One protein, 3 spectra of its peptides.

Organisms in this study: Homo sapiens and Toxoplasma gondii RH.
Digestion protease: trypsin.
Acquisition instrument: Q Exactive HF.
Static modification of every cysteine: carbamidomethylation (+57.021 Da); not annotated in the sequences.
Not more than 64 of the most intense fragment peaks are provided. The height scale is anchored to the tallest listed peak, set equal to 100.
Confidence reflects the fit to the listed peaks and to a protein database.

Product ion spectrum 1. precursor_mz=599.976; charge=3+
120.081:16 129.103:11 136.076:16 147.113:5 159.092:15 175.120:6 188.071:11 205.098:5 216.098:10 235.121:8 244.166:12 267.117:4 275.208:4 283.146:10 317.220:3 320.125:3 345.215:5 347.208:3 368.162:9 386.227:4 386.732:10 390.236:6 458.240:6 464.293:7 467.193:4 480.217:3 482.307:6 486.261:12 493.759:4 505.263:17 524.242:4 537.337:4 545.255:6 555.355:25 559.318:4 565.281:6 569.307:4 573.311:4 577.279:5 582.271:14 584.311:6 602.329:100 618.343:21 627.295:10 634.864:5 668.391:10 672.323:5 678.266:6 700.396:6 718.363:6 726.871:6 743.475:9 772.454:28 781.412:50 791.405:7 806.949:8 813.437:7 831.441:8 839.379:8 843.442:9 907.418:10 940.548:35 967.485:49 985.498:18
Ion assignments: 147.113 (y1+), 275.208 (y2+), 390.236 (y3+), 505.263 (y4+), 618.343 (y5+), 781.412 (y6+), 967.485 (y7+), 569.307 (y9++), 216.098 (b2+), 831.441 (b8+), 129.103 (y1-H2O+), 726.871 (y12-NH3++), 813.437 (b8-H2O+), 120.081 (F immonium), 136.076 (Y immonium), 159.092 (W immonium)
First choice: TNIQFGGLWYLN[Deamidated]DKK
Estimated confidence: near certain, 98%

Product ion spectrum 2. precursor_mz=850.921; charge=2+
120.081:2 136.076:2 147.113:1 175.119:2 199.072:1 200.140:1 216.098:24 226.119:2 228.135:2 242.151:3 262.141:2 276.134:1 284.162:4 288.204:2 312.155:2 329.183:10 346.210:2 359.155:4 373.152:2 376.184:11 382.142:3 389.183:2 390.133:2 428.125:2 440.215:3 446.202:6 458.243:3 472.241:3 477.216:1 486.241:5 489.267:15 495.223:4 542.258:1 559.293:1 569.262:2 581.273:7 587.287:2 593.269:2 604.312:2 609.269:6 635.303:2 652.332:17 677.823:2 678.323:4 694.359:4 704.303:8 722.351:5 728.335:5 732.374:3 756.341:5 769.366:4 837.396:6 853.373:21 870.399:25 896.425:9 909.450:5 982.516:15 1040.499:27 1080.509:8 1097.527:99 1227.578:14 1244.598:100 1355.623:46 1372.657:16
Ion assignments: 147.113 (y1+), 262.141 (y2+), 376.184 (y3+), 489.267 (y4+), 652.332 (y5+), 870.399 (y6+), 1040.499 (y8+), 1097.527 (y9+), 1244.598 (y10+), 1372.657 (y11+), 216.098 (b2+), 329.183 (b3+), 604.312 (b5+), 359.155 (y3-NH3+), 472.241 (y4-NH3+), 635.303 (y5-NH3+), 853.373 (y6-NH3+), 1080.509 (y9-NH3+), 1227.578 (y10-NH3+), 1355.623 (y11-NH3+), 677.823 (y11-H2O++), 678.323 (y11-NH3++), 199.072 (b2-NH3+), 312.155 (b3-NH3+), 440.215 (b4-NH3+), 587.287 (b5-NH3+), 200.140 (int NI-CO), 228.135 (int NI), 242.151 (int IQ), 276.134 (int QF), 382.142 (int W[Dioxidation]Y), 389.183 (int GLW[Dioxidation]), 446.202 (int GGLW[Dioxidation]), 495.223 (int LW[Dioxidation]Y), 609.269 (int W[Dioxidation]YLN), 120.081 (F immonium), 136.076 (Y immonium)
First choice: TNIQFGGLW[Dioxidation]YLNDK
Estimated confidence: very likely, 90%

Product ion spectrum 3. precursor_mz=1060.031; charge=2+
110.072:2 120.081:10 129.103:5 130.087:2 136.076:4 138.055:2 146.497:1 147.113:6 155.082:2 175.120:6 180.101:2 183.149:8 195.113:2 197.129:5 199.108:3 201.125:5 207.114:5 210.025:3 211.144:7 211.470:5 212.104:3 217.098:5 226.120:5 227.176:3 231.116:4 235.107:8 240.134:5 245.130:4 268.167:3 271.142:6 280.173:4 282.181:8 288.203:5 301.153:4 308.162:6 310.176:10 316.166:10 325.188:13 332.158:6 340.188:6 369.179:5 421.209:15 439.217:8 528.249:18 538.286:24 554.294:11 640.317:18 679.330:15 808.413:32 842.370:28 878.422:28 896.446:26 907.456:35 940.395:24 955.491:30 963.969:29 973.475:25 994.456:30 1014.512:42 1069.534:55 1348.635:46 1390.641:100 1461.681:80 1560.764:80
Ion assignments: 147.113 (y1+), 310.176 (y2+), 439.217 (y3+), 538.286 (y4+), 808.413 (y7+), 955.491 (y8+), 1069.534 (y9+), 1390.641 (y12+), 1461.681 (y13+), 235.107 (b2+), 129.103 (y1-H2O+), 130.087 (y1-NH3+), 421.209 (y3-H2O+), 217.098 (b2-H2O+), 316.166 (b3-H2O+), 528.249 (b5-NH3+), 207.114 (a2+), 183.149 (int PL-CO), 211.144 (int PL), 212.104 (int NP), 271.142 (int GNV), 282.181 (int PLA), 325.188 (int NPL), 120.081 (F immonium), 136.076 (Y immonium)
First choice: FSVNPLASSFNFGNVVEYK
Estimated confidence: near certain, 99%

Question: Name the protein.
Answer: Eukaryotic porin protein (BN1205_049600, B9Q0Q9, Toxoplasma gondii).

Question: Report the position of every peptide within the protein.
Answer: FSVNPLASSFNFGNVVEYK (122-140), TNIQFGGLWYLNDK (221-234), TNIQFGGLWYLNDKK (221-235).

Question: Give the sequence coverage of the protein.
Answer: 34 of the 290 residues, or 12%.